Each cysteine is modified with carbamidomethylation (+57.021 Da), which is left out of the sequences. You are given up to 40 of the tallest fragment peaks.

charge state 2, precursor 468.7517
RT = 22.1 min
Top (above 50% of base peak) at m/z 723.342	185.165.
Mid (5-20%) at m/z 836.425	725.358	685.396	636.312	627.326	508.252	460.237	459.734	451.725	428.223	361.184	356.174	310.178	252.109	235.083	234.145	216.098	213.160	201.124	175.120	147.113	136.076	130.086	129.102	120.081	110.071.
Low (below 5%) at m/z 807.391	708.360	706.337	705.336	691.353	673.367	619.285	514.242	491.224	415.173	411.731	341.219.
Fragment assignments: y1 = 147.113, y2 = 310.178, y5 = 685.396, y6^2 = 411.731, b2 = 252.109, b3 = 415.173, b4 = 514.242, b5 = 627.326, y1-H2O = 129.102, y1-NH3 = 130.086, b2-NH3 = 235.083, prec-NH3^2 = 460.237, immonium H = 110.071, immonium Y = 136.076
Candidates:
1) NHYVLYK [0.95]
Formula: C45H65N11O11
Mass error: +2.5 ppm
Cleavages seen: 6 of 6
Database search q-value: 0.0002
Taxon: Mus musculus
Precursor neutral mass: 935.489 Da
Cleavage: one end was not made by the enzyme

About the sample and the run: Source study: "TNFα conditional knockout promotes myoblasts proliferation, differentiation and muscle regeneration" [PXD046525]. Source species: Mus musculus. Sample details: material: primary myoblasts; genotype: floxed control (Tnf flox); time: 2 days differentiation; extract: cytoplasmic protein fraction. The protein sample was treated with trypsin for digestion. Spectra were recorded on Orbitrap Exploris 480 using HCD fragmentation.